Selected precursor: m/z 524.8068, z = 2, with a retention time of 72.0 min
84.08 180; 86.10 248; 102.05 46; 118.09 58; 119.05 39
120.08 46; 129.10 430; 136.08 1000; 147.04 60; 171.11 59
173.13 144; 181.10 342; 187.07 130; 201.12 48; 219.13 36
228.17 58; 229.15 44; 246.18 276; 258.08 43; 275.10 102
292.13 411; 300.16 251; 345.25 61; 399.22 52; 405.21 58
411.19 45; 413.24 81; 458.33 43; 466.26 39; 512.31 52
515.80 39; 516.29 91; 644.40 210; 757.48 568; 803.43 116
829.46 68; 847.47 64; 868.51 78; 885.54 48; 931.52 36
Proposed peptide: YQLGELVKV
Match probability: 99%
Also possible: none close
Elemental formula: C49H81N11O14; Theoretical neutral mass: 1047.5964 Da; Mass error: +2.5 ppm; Explained intensity: 75%; Bond coverage: 7 of 8; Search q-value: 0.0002; Measured neutral mass: 1047.599 Da; Residues whose order the peaks leave open: G4-E5
Identified fragments: [(136.08, "immonium Y"), (757.48, "y_7"), (292.13, "b_2"), (246.18, "y_2"), (300.16, "internal LGE"), (86.10, "immonium L/I"), (644.40, "y_6"), (84.08, "immonium K-NH3"), (187.07, "internal GE"), (803.43, "b_7"), (275.10, "b_2-NH3"), (516.29, "prec-NH3++"), (413.24, "internal LGEL"), (868.51, "y_8-NH3"), (345.25, "y_3"), (171.11, "internal LG"), (405.21, "b_3"), (118.09, "y_1"), (228.17, "y_2-H2O"), (399.22, "internal GELV"), (885.54, "y_8"), (102.05, "immonium E"), (229.15, "y_2-NH3"), (458.33, "y_4"), (466.26, "b_8++"), (515.80, "prec-H2O++")]

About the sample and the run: organism=Homo sapiens. Sample conditions: run type: fraction series; strain: SK-N-MC expressing HLA-A*02:01; material: cells; health: Ewing sarcoma; treatment: interferon gamma; dose: 100 IU/mL; time: 24 h; extract: HLA class I peptides (bb7.2 immunoprecipitation); fraction: 4. The workflow contained no protease digestion step. The measurements used Orbitrap Fusion as the mass spectrometer and HCD for fragmentation.